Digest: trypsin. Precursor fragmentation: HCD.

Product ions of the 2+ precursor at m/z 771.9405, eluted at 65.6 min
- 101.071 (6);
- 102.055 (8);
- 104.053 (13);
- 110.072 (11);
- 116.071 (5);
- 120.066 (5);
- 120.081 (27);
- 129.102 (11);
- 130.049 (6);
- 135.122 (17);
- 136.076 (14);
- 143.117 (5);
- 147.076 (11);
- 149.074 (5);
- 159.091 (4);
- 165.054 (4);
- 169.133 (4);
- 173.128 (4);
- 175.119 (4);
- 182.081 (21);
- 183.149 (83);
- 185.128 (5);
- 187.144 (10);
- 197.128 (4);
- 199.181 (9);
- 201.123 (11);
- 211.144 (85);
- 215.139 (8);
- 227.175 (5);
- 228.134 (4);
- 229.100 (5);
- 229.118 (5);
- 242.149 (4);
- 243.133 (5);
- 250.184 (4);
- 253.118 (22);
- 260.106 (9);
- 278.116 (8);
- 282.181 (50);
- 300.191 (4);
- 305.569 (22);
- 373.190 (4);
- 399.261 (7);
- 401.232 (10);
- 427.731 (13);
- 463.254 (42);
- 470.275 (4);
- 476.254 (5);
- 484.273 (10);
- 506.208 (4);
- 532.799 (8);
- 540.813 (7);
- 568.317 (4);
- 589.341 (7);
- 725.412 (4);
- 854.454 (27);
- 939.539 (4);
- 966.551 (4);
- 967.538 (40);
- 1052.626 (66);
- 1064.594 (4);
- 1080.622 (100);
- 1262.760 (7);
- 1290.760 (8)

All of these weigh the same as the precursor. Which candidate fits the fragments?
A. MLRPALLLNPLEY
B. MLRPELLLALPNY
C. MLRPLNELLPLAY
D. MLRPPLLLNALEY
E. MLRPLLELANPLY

C - MLRPLNELLPLAY. Counting the matched b and y ions gives 2 for A, 2 for B, 13 for C, 2 for D and 2 for E.

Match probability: 99%
Peak annotations:
ion	m/z
b9	1080.622
a9	1052.626
PLA internal	282.181
y4	463.254
b8	967.538
b7	854.454
y2	253.118
y1	182.081
Y immonium	136.076
M immonium	104.053
b7++	427.731
b8++	484.273
b3	401.232
b11	1290.760
E immonium	102.055
b9++	540.813
a11	1262.760
b10++	589.341
a8	939.539
b6	725.412